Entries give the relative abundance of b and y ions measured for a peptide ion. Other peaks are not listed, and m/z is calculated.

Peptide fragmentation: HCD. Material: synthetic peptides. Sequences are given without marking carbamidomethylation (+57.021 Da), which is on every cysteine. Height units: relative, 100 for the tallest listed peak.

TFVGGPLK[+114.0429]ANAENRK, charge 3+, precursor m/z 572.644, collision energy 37
147.1128 11 y1+
249.1234 48 b2+
303.2139 4 y2+
417.2568 18 y3+
522.7809 17 y8++
546.2994 9 y4+
579.3229 4 y9++
617.3365 20 y5+
627.8493 41 y10++
656.3600 22 y11++
684.8707 31 y12++
731.3795 40 y6+
734.4050 14 y13++
802.4166 100 y7+
1044.5544 43 y8+
1157.6385 12 y9+

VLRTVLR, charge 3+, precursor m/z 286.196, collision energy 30
175.1190 28 y1+
213.1598 1 b2+
288.2030 10 y2+
322.7137 14 y5++
369.2609 1 b3+
379.2558 100 y6++
387.2714 5 y3+
470.3085 17 b4+
488.3191 25 y4+

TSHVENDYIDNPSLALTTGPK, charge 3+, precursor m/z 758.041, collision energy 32
147.1128 10 y1+
244.1656 13 y2+
301.1870 23 y3+
326.1459 33 b3+
392.1670 12 b7++
402.2347 23 y4+
425.2143 28 b4+
473.6987 11 b8++
492.7899 50 y10++
503.2824 37 y5+
554.2569 16 b5+
587.7542 6 b10++
616.3665 43 y6+
668.2998 11 b6+
687.4036 88 y7+
783.3268 79 b7+
800.4876 55 y8+
887.5197 59 y9+
946.3901 88 b8+
984.5724 100 y10+
1059.4741 21 b9+
1098.6154 11 y11+
1174.5011 23 b10+
1213.6423 23 y12+
1288.5441 17 b11+

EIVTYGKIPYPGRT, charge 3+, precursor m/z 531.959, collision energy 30
120.0655 8 y1+
215.6241 9 y4++
243.1339 21 b2+
333.1881 3 y3+
342.2024 2 b3+
345.6821 10 y6++
402.2242 2 y7++
430.2408 66 y4+
443.2500 2 b4+
466.2716 2 y8++
494.7823 5 y9++
576.3140 12 y10++
593.3042 9 y5+
626.8379 22 y11++
676.3721 24 y12++
690.3569 100 y6+
791.4298 2 b7+
803.4410 14 y7+
904.5139 3 b8+
931.5359 2 y8+
988.5574 4 y9+
1151.6207 1 y10+

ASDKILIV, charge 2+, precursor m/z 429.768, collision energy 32
118.0863 55 y1+
159.0764 10 b2+
231.1703 15 y2+
274.1034 3 b3+
402.1983 25 b4+
515.2824 75 b5+
585.4334 1 y5+
628.3665 100 b6+
700.4603 3 y6+
741.4505 12 b7+
787.4924 1 y7+

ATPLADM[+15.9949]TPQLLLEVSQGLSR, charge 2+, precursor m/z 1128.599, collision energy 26
175.1190 4 y1+
262.1510 9 y2+
270.1448 3 b3+
375.2350 1 y3+
383.2289 5 b4+
432.2565 12 y4+
454.2660 8 b5+
560.3151 5 y5+
569.2930 4 b6+
647.3471 32 y6+
716.3284 7 b7+
720.4145 3 y13++
746.4155 18 y7+
817.3760 18 b8+
875.4581 22 y8+
937.4880 3 y17++
988.5422 22 y9+
1042.5564 100 y19++
1093.0803 3 y20++
1101.6262 16 y10+
1155.5714 5 b11+
1214.7103 7 y11+
1268.6555 4 b12+
1342.7689 3 y12+
1381.7396 3 b13+
1439.8217 61 y13+
1510.7821 3 b14+
1540.8694 11 y14+
1609.8506 3 b15+
1687.9048 5 y15+
1802.9316 8 y16+
1873.9688 5 y17+

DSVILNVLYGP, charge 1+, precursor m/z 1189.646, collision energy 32
116.0706 6 y1+
173.0921 9 y2+
203.0663 4 b2+
302.1347 64 b3+
336.1554 9 y3+
415.2187 92 b4+
449.2395 2 y4+
528.3028 41 b5+
642.3457 37 b6+
741.4141 100 b7+
854.4982 9 b8+
1017.5615 2 b9+
1074.5830 1 b10+